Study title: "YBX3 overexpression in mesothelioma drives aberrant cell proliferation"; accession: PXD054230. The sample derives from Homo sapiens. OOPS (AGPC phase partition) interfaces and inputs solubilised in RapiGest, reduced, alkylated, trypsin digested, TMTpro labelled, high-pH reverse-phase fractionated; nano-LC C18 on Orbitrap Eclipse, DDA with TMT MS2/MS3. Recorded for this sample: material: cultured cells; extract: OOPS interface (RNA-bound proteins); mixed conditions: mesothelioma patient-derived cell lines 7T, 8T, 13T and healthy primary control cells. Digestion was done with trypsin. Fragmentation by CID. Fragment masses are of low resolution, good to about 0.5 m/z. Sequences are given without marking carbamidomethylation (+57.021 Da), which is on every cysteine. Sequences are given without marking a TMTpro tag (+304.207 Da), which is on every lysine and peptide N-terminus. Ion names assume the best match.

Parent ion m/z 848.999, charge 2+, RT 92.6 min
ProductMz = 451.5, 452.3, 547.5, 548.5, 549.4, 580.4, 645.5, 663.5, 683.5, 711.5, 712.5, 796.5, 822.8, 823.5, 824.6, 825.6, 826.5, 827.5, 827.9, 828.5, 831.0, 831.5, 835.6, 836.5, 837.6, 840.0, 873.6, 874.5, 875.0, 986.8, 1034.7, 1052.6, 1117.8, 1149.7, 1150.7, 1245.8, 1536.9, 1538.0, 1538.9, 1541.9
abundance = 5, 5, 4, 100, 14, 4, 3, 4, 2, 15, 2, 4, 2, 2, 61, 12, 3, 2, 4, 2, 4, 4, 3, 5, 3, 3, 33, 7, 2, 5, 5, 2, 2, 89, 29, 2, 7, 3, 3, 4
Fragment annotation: y1 +K = 451.5, y2 +P = 548.5, y3 +D = 663.5, y5 +PL = 873.6, y6 +I = 986.8, y7 +M = 1117.8, y8 +Q = 1245.8, b1 +F = 452.3, b2 +Q = 580.4, b3 +M = 711.5, b4 +I = 824.6, b6 +PL = 1034.7, b7 +D = 1149.7, y3-18 = 645.5, a3 = 683.5, a4 = 796.5, parent-18(2+) = 840.0, y2+i = 549.4, b3+i = 712.5, b4+i = 825.6, y5+i = 874.5, b7+i = 1150.7
Interpretation: FQMIPLDPK [0.99]
Elemental formula: C67[13C]14H131N13[15N]4O19S; Theoretical neutral mass: 1695.9879 Da; Matched intensity: 87%; Backbone bonds with an ion: 7 of 8; From protein: Thrombospondin-1 (THBS1, P07996); Protein positions: 960-968; Neutral mass: 1695.983 Da; Residues the ladder does not order: P5-L6